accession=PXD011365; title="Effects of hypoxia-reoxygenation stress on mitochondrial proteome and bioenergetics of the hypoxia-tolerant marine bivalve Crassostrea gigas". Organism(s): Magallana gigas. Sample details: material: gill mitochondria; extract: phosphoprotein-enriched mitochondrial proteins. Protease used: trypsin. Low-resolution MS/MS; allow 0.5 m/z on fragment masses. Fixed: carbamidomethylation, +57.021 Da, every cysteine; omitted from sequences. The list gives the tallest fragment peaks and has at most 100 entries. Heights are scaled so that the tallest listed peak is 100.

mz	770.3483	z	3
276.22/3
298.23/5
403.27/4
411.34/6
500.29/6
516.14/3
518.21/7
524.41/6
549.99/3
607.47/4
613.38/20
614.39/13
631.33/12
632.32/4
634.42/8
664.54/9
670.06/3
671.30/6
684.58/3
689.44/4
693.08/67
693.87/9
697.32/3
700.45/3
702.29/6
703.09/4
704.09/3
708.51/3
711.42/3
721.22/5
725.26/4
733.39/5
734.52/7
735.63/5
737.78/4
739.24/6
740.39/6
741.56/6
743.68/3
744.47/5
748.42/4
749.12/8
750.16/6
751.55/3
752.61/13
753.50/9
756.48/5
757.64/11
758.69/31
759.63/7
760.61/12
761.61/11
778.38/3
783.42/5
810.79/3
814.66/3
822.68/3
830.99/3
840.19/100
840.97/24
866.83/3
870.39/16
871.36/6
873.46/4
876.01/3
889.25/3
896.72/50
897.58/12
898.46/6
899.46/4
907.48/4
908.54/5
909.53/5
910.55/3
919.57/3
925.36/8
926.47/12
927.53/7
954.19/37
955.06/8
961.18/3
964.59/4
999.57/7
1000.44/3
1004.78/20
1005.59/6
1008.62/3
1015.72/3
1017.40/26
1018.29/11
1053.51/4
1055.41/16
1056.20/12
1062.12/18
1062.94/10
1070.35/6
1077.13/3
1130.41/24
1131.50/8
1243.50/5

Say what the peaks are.
y_2: 276.22
y_5: 634.42
y_6: 733.39
y_7: 870.39
y_8: 999.57
y_11 2+: 664.54
y_12 2+: 693.08
y_14 2+: 840.19
y_15 2+: 896.72
y_16 2+: 954.19
y_17 2+: 1004.78
y_18 2+: 1062.12
b_4: 403.27
b_5: 518.21
b_6: 631.33
b_7: 778.38
b_8: 925.36
b_18 2+: 1017.40
b_6-H2O: 613.38
b_6 M+1: 632.32
y_7 M+1: 871.36
y_8 M+1: 1000.44

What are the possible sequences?
ADDTDLFFGNDVEHVTQETR
Assignment confidence: confident, 99%
Alternatives: nothing close

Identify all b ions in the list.
b4, b5, b6, b7, b8 and b18.